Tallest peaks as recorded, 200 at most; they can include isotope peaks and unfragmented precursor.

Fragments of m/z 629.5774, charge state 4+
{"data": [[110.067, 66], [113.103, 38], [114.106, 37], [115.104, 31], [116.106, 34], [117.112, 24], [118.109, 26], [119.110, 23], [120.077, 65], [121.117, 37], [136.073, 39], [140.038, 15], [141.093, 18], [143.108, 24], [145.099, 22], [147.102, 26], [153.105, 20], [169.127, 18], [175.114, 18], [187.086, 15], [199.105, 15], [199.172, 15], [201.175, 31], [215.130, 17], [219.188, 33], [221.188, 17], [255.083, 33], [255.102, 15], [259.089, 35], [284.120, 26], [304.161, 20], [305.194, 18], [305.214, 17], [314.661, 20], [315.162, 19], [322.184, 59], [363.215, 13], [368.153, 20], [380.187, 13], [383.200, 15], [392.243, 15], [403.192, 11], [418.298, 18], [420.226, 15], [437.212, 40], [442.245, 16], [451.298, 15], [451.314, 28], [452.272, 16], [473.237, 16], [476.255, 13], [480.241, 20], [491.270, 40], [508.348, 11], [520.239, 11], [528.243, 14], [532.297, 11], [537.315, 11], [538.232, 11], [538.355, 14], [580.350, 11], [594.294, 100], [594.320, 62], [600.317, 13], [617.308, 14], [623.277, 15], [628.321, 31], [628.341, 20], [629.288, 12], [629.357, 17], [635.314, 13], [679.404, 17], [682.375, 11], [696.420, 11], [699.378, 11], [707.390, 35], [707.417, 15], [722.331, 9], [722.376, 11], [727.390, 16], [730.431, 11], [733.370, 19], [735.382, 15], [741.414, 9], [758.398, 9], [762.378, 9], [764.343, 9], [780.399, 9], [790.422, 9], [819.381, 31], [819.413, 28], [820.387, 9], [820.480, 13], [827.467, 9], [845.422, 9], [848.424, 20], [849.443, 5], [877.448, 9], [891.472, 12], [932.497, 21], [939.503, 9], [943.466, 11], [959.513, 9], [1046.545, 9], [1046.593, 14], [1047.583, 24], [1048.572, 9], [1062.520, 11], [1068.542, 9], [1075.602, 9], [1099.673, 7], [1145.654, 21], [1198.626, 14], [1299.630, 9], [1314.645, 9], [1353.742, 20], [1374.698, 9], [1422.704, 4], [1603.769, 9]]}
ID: [+304.2054]-SSDILPEGLTHELPVADDFR
Match probability: 0.99
Modified residues: an iTRAQ 8-plex tag on the N-terminus; Calculated mass: 2514.2909 Da; Intensity explained: 28%; Bonds covered: 11 of 19; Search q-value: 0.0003; Species: Arachis hypogaea; Precursor neutral mass: 2514.280 Da; Order not fixed by the main ion series: S2-D3, P6-E7, G8-L9, T10-E12, P14-V15, A16-D17, F19-R20
Matched peaks:
113.103 → tag reporter
114.106 → tag reporter
115.104 → tag reporter
116.106 → tag reporter
117.112 → tag reporter
118.109 → tag reporter
119.110 → tag reporter
121.117 → tag reporter
305.214 → intact tag
322.184 → y2
392.243 → b1
437.212 → y3
594.294 → b3
623.277 → y5
707.390 → b4
735.382 → y13^2
819.413 → y7
820.480 → b5
848.424 → y15^2
932.497 → y8
1062.520 → y19^2
1299.630 → y11

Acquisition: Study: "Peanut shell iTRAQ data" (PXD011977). Taxon: Arachis hypogaea. Sample details: run type: fraction series; material: shell; extract: high-pH reversed-phase peptide fraction; itraq channels: mixed treatment conditions. The sample was digested using trypsin. MS used: TripleTOF 5600.